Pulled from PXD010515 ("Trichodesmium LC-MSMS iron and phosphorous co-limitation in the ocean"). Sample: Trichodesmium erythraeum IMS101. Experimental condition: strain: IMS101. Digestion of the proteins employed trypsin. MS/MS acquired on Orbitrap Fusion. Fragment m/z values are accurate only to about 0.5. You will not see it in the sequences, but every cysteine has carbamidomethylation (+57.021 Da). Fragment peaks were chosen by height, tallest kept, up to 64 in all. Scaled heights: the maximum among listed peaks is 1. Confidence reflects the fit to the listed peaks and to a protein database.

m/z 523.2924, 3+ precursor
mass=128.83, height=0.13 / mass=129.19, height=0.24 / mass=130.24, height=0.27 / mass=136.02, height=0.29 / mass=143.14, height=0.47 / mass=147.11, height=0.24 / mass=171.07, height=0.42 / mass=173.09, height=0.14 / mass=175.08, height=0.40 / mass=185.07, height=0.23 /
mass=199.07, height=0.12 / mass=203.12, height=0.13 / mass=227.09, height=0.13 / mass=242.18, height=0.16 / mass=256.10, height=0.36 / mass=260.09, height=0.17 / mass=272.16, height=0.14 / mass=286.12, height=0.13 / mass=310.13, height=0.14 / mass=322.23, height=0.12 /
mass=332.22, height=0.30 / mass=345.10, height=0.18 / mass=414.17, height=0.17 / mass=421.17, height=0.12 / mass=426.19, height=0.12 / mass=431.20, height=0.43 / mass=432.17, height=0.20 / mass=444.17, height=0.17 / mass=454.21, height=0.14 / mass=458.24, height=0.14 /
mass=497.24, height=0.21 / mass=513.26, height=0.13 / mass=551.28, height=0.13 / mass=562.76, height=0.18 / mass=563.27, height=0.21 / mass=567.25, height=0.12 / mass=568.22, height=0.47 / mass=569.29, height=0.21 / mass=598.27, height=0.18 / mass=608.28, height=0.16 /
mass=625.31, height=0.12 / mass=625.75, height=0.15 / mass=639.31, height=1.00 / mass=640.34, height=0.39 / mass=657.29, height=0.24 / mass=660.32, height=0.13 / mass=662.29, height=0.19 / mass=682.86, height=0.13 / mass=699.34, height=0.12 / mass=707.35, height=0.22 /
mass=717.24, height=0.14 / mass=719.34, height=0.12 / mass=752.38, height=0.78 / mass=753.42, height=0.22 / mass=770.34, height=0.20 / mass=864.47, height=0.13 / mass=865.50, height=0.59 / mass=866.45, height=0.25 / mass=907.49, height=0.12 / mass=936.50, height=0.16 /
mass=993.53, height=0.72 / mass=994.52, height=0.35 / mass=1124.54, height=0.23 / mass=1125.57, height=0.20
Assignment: VATTAMGALIAHVGQK - 99%
Modified residues: none | Chemical formula: C68H118N20O20S | Theoretical neutral mass: 1566.8552 Da | Explained intensity: 57% | Cleavages seen: 13 of 15 | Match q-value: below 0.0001 | From protein: Transketolase, central region (Tery_4645, Q10VV8) | Position in protein: 392-407
Interpreted peaks:
143.14  a(2)
147.11  y(1)
171.07  b(2)
272.16  b(3)
332.22  y(3)
414.17  y(4)-17
426.19  b(5)-18
431.20  y(4)
444.17  b(5)
497.24  y(10)^2
551.28  y(5)-17
563.27  y(11)^2
568.22  y(5)
598.27  y(12)^2
639.31  y(6)
640.34  y(6) isotope
699.34  y(14)^2
752.38  y(7)
753.42  y(7) isotope
865.50  y(8)
866.45  y(8) isotope
936.50  y(9)
993.53  y(10)
994.52  y(10) isotope
1124.54  y(11)
1125.57  y(11) isotope